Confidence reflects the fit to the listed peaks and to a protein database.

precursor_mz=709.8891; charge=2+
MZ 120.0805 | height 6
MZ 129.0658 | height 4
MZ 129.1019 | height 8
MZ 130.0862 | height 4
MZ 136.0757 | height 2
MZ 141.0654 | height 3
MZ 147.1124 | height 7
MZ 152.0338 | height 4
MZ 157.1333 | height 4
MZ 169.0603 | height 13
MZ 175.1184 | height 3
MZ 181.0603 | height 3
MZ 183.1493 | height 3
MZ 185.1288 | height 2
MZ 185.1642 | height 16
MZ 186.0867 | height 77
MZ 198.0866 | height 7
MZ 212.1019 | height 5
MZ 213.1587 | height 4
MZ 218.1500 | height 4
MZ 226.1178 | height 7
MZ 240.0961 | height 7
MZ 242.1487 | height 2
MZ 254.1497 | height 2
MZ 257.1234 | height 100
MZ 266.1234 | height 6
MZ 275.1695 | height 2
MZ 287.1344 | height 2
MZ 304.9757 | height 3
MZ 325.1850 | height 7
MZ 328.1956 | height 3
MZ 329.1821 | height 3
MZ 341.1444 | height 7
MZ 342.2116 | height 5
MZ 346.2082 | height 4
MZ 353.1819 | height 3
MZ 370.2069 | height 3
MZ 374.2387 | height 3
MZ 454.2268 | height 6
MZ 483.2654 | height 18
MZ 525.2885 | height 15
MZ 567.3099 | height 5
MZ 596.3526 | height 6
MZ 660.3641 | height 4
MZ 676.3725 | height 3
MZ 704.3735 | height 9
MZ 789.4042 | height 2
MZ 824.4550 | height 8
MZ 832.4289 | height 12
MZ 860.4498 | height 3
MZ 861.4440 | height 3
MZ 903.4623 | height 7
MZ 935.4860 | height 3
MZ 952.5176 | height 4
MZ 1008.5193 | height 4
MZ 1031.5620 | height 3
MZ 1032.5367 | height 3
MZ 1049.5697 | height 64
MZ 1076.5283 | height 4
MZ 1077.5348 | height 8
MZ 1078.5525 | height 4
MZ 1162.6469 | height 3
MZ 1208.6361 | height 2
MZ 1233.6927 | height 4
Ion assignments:
mz,ion
147.1124,y(1)
218.1500,y(2)
346.2082,y(3)
483.2654,y(4)
596.3526,y(5)
824.4550,y(7)
952.5176,y(8)
1049.5697,y(9)
525.2885,y(9)²⁺
1162.6469,y(10)
1233.6927,y(11)
186.0867,b(2)
257.1234,b(3)
370.2069,b(4)
129.1019,y(1)-H2O
130.0862,y(1)-NH3
328.1956,y(3)-H2O
329.1821,y(3)-NH3
935.4860,y(8)-NH3
1031.5620,y(9)-H2O
1032.5367,y(9)-NH3
169.0603,b(2)-NH3
240.0961,b(3)-NH3
353.1819,b(4)-NH3
342.2116,a(4)
157.1333,internal AL-CO
185.1288,internal AL
226.1178,internal PQ
266.1234,internal HQ
341.1444,internal PQD
454.2268,internal LPQD
567.3099,internal PQDLL
704.3735,internal PQDLLH
ID: GQALPQDLLHQAK, confident
Elemental formula: C62H103N19O19
Theoretical neutral mass: 1417.7678 Da
Precursor mass error: -2.9 ppm
Explained intensity: 75%
Bonds covered: 10 of 12
Organism: Mus musculus

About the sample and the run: Sampled organism(s): Mus musculus. Lysis in urea/thiourea/SDS buffer, DTT reduction, IAM alkylation, trypsin digestion; high-pH reversed-phase fractionation into five fractions; Ultimate 3000 nanoLC with Q Exactive HF data-dependent MS/MS. Sample conditions: material: male germ cells; fraction: fraction 3. Digestion enzyme: trypsin. Spectra from Q Exactive HF, fragmentation method HCD.